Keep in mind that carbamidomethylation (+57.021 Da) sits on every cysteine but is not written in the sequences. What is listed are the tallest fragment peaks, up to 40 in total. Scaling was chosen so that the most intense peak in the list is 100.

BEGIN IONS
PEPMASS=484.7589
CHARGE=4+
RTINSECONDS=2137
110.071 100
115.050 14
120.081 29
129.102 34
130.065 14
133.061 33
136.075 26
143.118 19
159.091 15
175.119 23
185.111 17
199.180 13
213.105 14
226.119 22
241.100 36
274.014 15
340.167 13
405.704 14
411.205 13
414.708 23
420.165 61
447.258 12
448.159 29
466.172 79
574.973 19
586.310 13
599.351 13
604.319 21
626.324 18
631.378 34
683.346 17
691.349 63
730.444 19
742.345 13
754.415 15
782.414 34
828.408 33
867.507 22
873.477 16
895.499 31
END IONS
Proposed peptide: GGVSLRPGDGVIHSW[Oxidation]LNR
Probability: 0.40
Also possible: none
Neutral mass: 1935.006 Da
Fragment ions:
110.07 imm(H)
115.05 b2
159.09 imm(W)
175.12 y1
405.70 y6-H2O 2+
414.71 y6 2+
574.97 y15 3+
586.31 y4-H2O
604.32 y4
691.35 y5
828.41 y6

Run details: enzyme=trypsin. The spectra come from Q Exactive, and fragmentation was by HCD.